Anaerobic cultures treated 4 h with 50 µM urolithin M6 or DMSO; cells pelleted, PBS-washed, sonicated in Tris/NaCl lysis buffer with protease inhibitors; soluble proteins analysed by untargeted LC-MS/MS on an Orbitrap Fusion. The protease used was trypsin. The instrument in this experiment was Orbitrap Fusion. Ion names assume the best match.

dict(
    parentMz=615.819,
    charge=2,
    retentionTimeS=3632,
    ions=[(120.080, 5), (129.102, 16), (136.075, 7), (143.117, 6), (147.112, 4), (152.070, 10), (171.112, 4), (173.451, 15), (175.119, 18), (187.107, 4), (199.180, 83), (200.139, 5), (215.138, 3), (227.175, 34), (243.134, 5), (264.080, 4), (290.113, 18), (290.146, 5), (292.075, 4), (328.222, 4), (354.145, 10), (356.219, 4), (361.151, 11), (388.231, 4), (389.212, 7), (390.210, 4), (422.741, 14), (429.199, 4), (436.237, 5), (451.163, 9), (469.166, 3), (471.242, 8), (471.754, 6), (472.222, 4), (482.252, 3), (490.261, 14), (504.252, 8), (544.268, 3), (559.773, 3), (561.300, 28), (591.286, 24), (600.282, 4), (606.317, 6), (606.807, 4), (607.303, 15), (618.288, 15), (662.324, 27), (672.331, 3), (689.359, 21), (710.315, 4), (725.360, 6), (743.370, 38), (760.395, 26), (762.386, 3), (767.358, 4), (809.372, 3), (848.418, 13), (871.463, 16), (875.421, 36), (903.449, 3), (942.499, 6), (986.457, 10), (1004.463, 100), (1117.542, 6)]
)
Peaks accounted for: 175.119 [y1], 199.180 [a2], 215.138 [int IE-CO], 227.175 [b2], 243.134 [int IE], 290.146 [y2], 328.222 [a3], 356.219 [b3], 389.212 [y3], 429.199 [int IEDA], 471.242 [b4], 490.261 [y4], 544.268 [y5-NH3], 561.300 [y5], 606.807 [parent-H2O(2+)], 607.303 [parent-NH3(2+)], 672.331 [y6-NH3], 689.359 [y6], 743.370 [y7-NH3], 760.395 [y7], 875.421 [y8], 986.457 [y9-H2O], 1004.463 [y9], 1117.542 [y10]
Likeliest peptide: LIEDAQATVDR (99%)
Elemental formula: C51H87N15O20
Intensity explained: 60%
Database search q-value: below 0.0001
Protein match: DNA-directed RNA polymerase subunit beta' (rpoC, C0D8B5)
Protein positions: 647-657
Organism: [Clostridium] asparagiforme
Observed mass: 1229.623 Da
Residues whose order the peaks leave open: none